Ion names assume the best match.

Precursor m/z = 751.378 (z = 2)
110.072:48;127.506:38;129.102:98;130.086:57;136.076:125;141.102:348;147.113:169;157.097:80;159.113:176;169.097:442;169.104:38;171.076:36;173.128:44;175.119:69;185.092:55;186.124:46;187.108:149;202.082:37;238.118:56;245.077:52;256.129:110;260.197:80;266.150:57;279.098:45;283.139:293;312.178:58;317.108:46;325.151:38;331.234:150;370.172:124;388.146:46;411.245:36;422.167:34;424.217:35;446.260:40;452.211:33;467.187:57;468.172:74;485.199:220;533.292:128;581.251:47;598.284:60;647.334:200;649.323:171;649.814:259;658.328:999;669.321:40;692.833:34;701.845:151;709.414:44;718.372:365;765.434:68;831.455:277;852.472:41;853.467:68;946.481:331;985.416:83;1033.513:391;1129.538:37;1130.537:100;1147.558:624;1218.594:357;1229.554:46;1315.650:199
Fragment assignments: {"y1": 147.113, "y2": 260.197, "y3": 331.234, "y4": 446.260, "y5": 533.292, "y6": 647.334, "y7": 718.372, "y8": 831.455, "y9": 946.481, "y10": 1033.513, "y11": 1147.558, "y12": 1218.594, "y13": 1315.650, "y13²⁺": 658.328, "y14²⁺": 701.845, "b2": 187.108, "y1-H2O": 129.102, "y1-NH3": 130.086, "y11-H2O": 1129.538, "y11-NH3": 1130.537, "y13-H2O²⁺": 649.323, "y13-NH3²⁺": 649.814, "y14-H2O²⁺": 692.833, "b2-H2O": 169.097, "b3-H2O": 266.150, "b5-NH3": 452.211, "a2": 159.113, "int SP-CO": 157.097, "int SP": 185.092, "int NS": 202.082, "int SPA-H2O": 238.118, "int SPA": 256.129, "int PAN": 283.139, "int NSD": 317.108, "int SPAN": 370.172, "int ANSD": 388.146, "int PANSD": 485.199, "int PANSDL": 598.284}
Potential peptides:
  VSPANSDLANSDALK - confident
Elemental formula: C62H104N18O25
Calculated monoisotopic mass: 1500.7420 Da
Bond coverage: 14 of 14
Protein: Dynamin-1 (DNM1, Q05193)
Protein positions: 174-188
Specificity: one end was not made by the enzyme
Order not shown by the fragments: none

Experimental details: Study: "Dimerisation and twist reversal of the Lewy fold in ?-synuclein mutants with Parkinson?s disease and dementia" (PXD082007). The origin of the sample is Homo sapiens. Sarkosyl-insoluble pellets dissolved in hexafluoroisopropanol, dried, reduced/alkylated in urea, digested with Lys-C then trypsin, desalted on C18/Poros R3 stage tips; label-free LC-MS/MS on Q Exactive Plus Orbitrap. Sample conditions: material: brain; extract: sarkosyl-insoluble fraction; clinical group: Parkinson's disease; method: label-free LC-MS/MS, Q Exactive Plus. Protease for the digest: trypsin. Dissociation method: HCD.